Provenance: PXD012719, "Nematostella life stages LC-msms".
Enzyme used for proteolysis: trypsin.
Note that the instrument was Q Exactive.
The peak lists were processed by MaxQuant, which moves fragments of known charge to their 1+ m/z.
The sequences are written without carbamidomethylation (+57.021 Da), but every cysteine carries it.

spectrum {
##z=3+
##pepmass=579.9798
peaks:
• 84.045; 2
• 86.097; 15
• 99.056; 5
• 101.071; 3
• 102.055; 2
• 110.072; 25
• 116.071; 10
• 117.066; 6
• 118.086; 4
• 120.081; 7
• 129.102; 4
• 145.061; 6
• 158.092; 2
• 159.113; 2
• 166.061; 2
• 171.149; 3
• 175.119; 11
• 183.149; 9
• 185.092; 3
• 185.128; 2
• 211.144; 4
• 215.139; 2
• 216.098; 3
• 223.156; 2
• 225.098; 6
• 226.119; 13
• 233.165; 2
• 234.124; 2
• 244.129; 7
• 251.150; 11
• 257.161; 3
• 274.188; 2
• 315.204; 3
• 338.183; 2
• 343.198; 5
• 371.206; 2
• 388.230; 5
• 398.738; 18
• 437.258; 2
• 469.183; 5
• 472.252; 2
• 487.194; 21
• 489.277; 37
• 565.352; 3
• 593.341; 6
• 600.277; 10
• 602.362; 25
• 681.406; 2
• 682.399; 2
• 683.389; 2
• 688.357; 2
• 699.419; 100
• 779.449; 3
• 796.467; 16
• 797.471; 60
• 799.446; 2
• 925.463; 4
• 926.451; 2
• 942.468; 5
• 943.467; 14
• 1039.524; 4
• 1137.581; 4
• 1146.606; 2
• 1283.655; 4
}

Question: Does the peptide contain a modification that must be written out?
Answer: No, there is none to report.

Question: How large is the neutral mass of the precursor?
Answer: From (m/z − 1.00728) × 3 we get 1736.918 Da.

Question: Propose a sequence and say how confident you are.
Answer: GSVVLHSFDPPITNVR - 0.99

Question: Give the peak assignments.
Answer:
699.419: y6
489.277: y4
110.072: Imm-H
602.362: y5
487.194: internal-HSFD
398.738: y7++
796.467: y7
86.097: Imm-L/I
226.119: b3-H2O
251.150: internal-LH
175.119: y1
183.149: internal-PI-CO
244.129: b3
120.081: Imm-F
117.066: a2
593.341: b6
225.098: internal-HS
145.061: b2
388.230: y3
343.198: b4
942.468: b9
1039.524: b10
211.144: internal-PI
257.161: y2-NH3
315.204: a4
779.449: y7-NH3
216.098: internal-TN
338.183: internal-LHS
274.188: y2
681.406: y6-H2O
223.156: internal-LH-CO
215.139: internal-IT
472.252: y4-NH3
371.206: y3-NH3
158.092: y1-NH3

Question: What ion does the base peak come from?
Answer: m/z 699.419 is assigned as y6, that is, the last 6 residues (PITNVR), charge 1+.

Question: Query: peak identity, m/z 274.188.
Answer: m/z 274.188: y2, the last 2 residues (VR), charge 1+.